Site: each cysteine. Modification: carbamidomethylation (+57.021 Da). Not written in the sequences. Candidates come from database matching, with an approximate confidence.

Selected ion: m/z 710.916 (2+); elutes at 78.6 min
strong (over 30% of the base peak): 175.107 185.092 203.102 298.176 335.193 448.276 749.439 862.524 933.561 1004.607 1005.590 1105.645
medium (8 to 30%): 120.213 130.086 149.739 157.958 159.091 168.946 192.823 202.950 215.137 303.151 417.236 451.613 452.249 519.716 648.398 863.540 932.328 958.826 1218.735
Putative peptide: TTLTAAITTVLSTK
Estimated probability: 99%
Modifications: none | Formula: C62H113N15O22 | Explained intensity: 75% | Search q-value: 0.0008 | Source protein: Elongation factor Tu (tuf, A0A109XX44) | Residues: 26-39 | Species: Alcaligenes xylosoxydans | Residues the ladder does not order: T9-V10, S12-K14
Peak identities: y1-NH3 130.086, a2 175.107, b2-H2O 185.092, b2 203.102, internal-TL 215.137, b3-H2O 298.176, y3 335.193, b4 417.236, y4 448.276, y6 648.398, y7 749.439, y8 862.524, y9 933.561, y10 1004.607, y11 1105.645, y12 1218.735

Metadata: Organisms in this study: Pseudomonas aeruginosa and Achromobacter xylosoxidans. Protein digestion was performed with trypsin. Recorded on Q Exactive HF.